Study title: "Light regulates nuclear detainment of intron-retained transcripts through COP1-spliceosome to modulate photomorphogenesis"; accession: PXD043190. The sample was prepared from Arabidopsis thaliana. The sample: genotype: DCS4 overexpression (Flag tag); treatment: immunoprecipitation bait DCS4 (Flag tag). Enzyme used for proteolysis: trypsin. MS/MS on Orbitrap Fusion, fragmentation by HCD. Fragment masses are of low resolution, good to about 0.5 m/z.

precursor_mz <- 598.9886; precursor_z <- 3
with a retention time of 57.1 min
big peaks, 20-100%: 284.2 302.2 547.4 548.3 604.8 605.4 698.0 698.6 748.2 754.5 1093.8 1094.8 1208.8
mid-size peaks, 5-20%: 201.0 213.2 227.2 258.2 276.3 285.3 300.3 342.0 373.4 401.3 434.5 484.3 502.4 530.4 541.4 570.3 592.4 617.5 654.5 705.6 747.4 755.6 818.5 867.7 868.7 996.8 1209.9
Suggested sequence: TSLVSVDPEIHDLIEK (0.99)
Mods: none
Chemical formula: C79H131N19O28
Mass error: +1.6 ppm
Cleavages seen: 11 of 15
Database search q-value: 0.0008
Cleavage: one end was not made by the enzyme
Residues the ladder does not order: T1-L3, E15-K16
Peak identities: 276.3 y2, 284.2 b3-18, 302.2 b3, 373.4 a4, 401.3 b4, 434.5 y7(2+), 502.4 y4, 547.4 y9(2+), 604.8 y10(2+), 617.5 y5, 654.5 y11(2+), 698.0 y12(2+), 747.4 y13(2+), 754.5 y6, 755.6 y6 isotope, 867.7 y7, 868.7 y7 isotope, 996.8 y8, 1093.8 y9, 1094.8 y9 isotope, 1208.8 y10, 1209.9 y10 isotope